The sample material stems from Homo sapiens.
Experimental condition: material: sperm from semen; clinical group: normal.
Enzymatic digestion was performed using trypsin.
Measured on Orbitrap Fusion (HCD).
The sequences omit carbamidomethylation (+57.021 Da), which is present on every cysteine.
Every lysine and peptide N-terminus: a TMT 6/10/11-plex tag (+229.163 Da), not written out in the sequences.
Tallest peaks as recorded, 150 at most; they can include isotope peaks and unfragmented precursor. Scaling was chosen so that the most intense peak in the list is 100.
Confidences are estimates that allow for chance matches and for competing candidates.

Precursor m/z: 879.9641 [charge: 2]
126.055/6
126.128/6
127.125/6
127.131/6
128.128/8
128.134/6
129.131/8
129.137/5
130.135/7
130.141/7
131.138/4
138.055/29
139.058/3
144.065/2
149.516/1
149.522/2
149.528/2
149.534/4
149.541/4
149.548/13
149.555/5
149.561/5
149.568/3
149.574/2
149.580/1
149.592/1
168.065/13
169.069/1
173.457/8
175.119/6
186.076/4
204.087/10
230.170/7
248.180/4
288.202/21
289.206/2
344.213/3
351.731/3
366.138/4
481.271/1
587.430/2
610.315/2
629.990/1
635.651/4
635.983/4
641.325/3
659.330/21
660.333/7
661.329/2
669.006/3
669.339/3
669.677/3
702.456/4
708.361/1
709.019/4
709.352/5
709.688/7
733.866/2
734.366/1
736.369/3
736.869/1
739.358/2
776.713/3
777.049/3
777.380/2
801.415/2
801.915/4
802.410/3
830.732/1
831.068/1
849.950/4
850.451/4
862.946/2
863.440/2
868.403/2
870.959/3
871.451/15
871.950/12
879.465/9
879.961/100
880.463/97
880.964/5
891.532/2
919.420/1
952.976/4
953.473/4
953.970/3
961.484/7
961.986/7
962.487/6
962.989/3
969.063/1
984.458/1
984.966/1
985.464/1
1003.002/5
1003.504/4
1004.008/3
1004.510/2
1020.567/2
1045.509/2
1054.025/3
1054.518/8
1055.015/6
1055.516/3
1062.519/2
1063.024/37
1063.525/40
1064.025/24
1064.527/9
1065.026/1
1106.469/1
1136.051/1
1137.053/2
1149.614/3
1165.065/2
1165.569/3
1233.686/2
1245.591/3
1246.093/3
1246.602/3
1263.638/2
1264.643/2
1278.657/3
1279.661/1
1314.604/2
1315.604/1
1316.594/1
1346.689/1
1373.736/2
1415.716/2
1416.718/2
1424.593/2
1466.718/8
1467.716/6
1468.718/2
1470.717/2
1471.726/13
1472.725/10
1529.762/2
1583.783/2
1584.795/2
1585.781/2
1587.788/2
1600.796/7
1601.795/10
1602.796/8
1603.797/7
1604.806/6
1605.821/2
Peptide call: NHEEEMKDLR (99%)
Mods: only the fixed ones | Formula: C68[13C]8H125N19[15N]2O24S | Calculated mass: 1757.9136 Da | Bonds covered: 7 of 9 | Neutral mass: 1757.914 Da | Order not shown by the fragments: M6-D8
Peaks accounted for:
  126.128 reporter
  127.125 reporter
  127.131 reporter
  128.128 reporter
  128.134 reporter
  129.131 reporter
  129.137 reporter
  130.135 reporter
  130.141 reporter
  131.138 reporter
  175.119 y1
  230.170 cleaved tag
  288.202 y2
  289.206 y2 M+1
  344.213 b1
  481.271 b2
  610.315 b3
  708.361 y9++
  736.369 b8++
  736.869 b8++ M+1
  739.358 b4
  868.403 b5
  870.959 prec-H2O++
  871.451 prec-NH3++
  871.950 prec-NH3++ M+1
  879.961 prec++
  880.463 prec++ M+1
  880.964 prec++ M+2
  891.532 y5
  1020.567 y6
  1149.614 y7
  1278.657 y8
  1279.661 y8 M+1
  1415.716 y9
  1416.718 y9 M+1
  1471.726 b8
  1472.725 b8 M+1
  1584.795 b9